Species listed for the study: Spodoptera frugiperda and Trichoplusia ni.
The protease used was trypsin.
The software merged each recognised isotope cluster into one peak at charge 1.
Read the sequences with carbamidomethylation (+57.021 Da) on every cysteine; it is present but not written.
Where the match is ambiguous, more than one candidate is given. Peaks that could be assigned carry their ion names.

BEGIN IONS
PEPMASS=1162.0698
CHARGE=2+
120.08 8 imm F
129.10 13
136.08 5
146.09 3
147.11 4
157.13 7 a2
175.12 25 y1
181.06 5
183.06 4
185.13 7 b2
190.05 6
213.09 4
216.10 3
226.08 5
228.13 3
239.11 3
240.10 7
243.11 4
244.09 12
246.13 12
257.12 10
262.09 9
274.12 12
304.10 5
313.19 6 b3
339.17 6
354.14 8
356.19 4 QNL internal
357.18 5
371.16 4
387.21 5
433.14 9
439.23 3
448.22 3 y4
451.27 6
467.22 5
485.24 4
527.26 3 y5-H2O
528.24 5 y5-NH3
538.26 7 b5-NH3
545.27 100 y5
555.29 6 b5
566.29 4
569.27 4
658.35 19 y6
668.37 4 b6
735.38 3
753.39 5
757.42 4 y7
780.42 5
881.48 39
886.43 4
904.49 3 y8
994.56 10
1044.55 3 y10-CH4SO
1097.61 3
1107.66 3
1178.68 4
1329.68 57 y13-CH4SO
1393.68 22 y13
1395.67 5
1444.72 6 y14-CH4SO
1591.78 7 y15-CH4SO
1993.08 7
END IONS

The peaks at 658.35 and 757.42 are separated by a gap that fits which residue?
The difference is 99.07, which corresponds to valine (V), residue mass 99.07.

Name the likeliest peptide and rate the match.
AIQQNLFDPSTGM(ox)FVIPGTDR
Est. probability: 98%

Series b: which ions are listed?
b2, b3, b5 and b6.

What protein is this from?
Uncharacterized protein LOC118277469 isoform X1 (LOC118277469, A0A9R0EX24, Spodoptera frugiperda), residues 2193 to 2213; it is shared, with other genes numbering 1.